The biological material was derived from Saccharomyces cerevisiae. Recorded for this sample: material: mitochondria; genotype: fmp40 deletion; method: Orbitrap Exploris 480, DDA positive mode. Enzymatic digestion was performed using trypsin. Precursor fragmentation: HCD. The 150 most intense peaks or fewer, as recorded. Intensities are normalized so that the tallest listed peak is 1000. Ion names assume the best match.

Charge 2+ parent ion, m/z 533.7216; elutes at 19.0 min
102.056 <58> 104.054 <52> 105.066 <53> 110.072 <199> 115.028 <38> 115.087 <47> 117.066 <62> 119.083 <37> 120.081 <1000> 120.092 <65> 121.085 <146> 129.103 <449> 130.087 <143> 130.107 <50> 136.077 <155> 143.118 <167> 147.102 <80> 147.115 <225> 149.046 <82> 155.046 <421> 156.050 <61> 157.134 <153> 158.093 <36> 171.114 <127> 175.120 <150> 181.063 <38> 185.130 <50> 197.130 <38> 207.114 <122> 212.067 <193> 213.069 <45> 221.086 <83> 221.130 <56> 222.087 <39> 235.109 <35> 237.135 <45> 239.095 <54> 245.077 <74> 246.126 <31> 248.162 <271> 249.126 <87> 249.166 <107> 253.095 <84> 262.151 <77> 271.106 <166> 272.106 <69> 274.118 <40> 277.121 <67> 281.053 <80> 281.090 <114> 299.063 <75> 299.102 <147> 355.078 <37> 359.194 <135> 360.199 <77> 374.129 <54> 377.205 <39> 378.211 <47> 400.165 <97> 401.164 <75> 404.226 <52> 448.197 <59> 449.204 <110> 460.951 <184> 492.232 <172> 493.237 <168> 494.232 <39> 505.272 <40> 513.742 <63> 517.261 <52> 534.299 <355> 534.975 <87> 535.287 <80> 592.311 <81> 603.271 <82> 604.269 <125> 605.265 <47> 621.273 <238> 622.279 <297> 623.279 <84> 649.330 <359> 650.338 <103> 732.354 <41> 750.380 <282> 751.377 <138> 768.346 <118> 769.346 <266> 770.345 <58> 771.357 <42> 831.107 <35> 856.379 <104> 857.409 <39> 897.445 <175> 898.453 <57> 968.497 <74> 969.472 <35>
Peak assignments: 147.115: y1; 248.162: y2; 377.205: y3; 492.232: y4; 621.273: y5; 768.346: y6; 155.046: b2; 212.067: b3; 299.102: b4; 129.103: y1-18; 130.087: y1-17; 359.194: y3-18; 603.271: y5-18; 448.197: y8-17^2; 281.090: b4-18; 271.106: a4; 102.056: imm. E; 120.081: imm. F; 121.085: imm. F 13C; 130.107: y1-18 13C; 156.050: b2 13C; 213.069: b3 13C; 249.166: y2 13C; 272.106: a4 13C
Peptide candidates:
- GN(-nh3)GSFEDETK	75%
- something else	25%
Precursor neutral mass: 1065.429 Da